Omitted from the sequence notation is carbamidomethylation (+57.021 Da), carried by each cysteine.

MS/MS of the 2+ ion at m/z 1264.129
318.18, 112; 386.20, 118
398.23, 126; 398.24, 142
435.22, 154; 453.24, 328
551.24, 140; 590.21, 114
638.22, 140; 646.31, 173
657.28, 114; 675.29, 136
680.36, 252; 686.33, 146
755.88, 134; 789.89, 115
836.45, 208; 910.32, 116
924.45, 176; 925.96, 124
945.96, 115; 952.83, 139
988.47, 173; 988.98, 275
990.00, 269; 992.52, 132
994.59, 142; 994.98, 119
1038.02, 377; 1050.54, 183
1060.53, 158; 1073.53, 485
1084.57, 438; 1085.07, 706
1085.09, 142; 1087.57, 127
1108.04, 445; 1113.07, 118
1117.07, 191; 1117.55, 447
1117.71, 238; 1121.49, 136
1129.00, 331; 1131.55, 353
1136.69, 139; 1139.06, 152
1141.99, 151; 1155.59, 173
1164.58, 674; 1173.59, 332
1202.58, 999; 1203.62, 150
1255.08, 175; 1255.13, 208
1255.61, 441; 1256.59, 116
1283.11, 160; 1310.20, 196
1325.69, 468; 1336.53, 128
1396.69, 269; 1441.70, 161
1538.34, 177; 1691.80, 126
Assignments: y4+ at 453.24, y7+ +GAV at 680.36, y9+ +GV at 836.45, y14+ at 1325.69, y15+ +A at 1396.69, b4+ at 435.22, b10+ at 1131.55, b11+ +A at 1202.58, b14+ +PAA at 1441.70, b16+ +SY at 1691.80, b18++ +GV at 924.45, b20++ +GA at 988.47, b21++ +V at 1038.02, b22++ +A at 1073.53, b23++ +S at 1117.07, b24++ +L at 1173.59, b15-H2O++ at 755.88, b23-H2O++ at 1108.04, b24-H2O++ at 1164.58, precursor-H2O++ at 1255.13, precursor-NH3++ at 1255.61, b20++ 13C at 988.98
Proposed peptides:
- VYTADPYHALAPAASYGVGAVASLY, 90%
Modifications: none
Molecular formula: C118H171N27O35
Explained intensity: 49%
Bonds covered: 11 of 24
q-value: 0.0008
Species: Homo sapiens
Cleavage: one end was not made by the enzyme

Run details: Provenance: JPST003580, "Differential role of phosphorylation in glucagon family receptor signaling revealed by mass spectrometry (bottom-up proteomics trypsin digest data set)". Biological source: Homo sapiens. The proteins underwent trypsin digestion.